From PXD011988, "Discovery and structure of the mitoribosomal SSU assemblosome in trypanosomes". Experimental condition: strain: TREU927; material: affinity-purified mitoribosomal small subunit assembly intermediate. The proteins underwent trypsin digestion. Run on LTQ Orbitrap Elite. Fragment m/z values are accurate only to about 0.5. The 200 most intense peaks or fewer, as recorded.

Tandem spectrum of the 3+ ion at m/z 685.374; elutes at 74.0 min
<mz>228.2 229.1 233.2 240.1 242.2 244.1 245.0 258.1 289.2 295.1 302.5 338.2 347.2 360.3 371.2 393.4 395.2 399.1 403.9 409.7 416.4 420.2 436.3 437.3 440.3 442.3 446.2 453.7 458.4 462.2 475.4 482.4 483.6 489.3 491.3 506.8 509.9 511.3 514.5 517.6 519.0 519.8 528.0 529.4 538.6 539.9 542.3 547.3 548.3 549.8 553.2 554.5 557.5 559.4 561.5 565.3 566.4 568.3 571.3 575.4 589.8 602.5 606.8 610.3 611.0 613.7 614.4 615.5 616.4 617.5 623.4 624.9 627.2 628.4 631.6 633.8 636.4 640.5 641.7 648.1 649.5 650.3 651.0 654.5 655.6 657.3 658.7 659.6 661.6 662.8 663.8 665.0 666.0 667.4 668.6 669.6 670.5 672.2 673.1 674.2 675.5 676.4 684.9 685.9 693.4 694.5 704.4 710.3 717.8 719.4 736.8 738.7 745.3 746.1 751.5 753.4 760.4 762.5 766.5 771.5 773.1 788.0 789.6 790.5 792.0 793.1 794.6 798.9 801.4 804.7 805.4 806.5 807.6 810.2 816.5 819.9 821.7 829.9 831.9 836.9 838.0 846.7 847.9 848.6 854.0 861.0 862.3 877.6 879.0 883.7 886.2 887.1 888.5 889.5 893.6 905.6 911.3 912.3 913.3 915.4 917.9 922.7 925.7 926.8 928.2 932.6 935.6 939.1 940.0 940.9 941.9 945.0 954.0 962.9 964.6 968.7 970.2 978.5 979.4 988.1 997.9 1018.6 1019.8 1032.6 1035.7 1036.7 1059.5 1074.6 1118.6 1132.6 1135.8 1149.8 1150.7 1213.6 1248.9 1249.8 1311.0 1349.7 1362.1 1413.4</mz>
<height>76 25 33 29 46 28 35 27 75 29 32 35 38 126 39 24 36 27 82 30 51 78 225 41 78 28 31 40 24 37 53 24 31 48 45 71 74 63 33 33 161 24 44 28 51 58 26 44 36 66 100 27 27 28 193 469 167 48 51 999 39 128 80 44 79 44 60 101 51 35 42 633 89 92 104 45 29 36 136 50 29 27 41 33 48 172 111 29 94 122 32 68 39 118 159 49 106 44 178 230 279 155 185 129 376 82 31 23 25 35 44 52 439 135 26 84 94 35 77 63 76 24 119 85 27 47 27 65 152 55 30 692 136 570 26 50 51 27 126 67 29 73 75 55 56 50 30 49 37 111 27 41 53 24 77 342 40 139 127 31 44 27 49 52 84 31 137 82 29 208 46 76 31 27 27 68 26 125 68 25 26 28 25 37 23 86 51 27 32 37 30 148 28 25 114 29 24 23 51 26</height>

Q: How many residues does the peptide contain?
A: The peptide is 18 residues long.

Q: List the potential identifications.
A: ALSTVHEALNIVLQEFNR
Estimated probability: 99%

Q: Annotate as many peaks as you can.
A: 289.2 [y2 +NR], 436.3 [y3 +F], 565.3 [y4 +E], 693.4 [y5 +Q], 806.5 [y6 +L], 403.9 [y6++], 905.6 [y7 +V], 561.5 [y14+++], 935.6 [y16++ +ST], 922.7 [b9], 1036.7 [b10 +N], 519.0 [b10++], 1149.8 [b11 +I], 575.4 [b11++], 1248.9 [b12 +V], 624.9 [b12++], 745.3 [b14++ +LQ], 810.2 [b15++ +E], 883.7 [b16++ +F], 940.9 [b17++ +N], 675.5 [y5-H2O], 789.6 [y6-NH3], 437.3 [y3 M+1], 566.4 [y4 M+1], 694.5 [y5 M+1], 807.6 [y6 M+1], 1150.7 [b11 M+1], 1249.8 [b12 M+1]

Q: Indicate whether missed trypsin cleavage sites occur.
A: None.

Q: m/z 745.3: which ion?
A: The ion b14++ gives the peak at m/z 745.3; it corresponds to the first 14 residues (ALSTVHEALNIVLQ), charge 2+.

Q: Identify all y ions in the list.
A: y2, y3, y4, y5, y6, y7, y14 and y16.

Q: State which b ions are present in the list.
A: b9, b10, b11, b12, b14, b15, b16 and b17.